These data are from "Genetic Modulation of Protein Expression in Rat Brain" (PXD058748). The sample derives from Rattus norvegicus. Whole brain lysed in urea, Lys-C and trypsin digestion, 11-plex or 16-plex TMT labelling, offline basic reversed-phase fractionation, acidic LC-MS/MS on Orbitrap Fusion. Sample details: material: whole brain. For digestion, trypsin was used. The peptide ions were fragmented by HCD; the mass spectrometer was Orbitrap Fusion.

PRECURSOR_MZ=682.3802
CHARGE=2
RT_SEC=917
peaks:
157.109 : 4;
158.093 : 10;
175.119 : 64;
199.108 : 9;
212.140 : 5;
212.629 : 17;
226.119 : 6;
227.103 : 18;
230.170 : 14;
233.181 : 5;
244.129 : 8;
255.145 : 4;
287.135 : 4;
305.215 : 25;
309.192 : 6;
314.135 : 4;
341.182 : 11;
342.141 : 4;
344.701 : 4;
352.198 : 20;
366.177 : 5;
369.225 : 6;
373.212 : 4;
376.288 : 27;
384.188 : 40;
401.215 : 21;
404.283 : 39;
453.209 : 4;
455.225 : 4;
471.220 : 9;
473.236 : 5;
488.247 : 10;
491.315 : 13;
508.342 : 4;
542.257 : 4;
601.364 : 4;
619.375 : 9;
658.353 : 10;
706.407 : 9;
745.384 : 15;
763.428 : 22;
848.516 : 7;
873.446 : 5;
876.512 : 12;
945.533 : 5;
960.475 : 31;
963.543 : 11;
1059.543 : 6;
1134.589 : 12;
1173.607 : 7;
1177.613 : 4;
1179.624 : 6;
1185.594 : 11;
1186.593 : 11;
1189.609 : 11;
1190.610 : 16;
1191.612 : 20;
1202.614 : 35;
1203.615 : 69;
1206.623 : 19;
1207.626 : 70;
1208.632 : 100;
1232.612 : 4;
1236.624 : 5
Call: [TMTpro]-VSQSGLSPER (very strong)
Modified residues: a TMTpro tag on the N-terminus | Molecular formula: C51[13C]7H99N15[15N]2O20 | Calculated monoisotopic mass: 1362.7428 Da | Error: +2.2 ppm | Explained intensity: 42% | Bonds covered: 8 of 9 | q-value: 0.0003 | Residues the ladder does not order: P8-E9
Peak annotations: {"175.119": "y1", "401.215": "y3", "488.247": "y4", "658.353": "y6", "745.384": "y7", "873.446": "y8", "960.475": "y9", "404.283": "b1", "491.315": "b2", "619.375": "b3", "706.407": "b4", "763.428": "b5", "876.512": "b6", "963.543": "b7", "157.109": "y1-H2O", "158.093": "y1-NH3", "287.135": "y2-NH3", "384.188": "y3-NH3", "471.220": "y4-NH3", "601.364": "b3-H2O", "945.533": "b7-H2O", "376.288": "a1", "848.516": "a6", "314.135": "internal-SPE", "305.215": "tag ion"}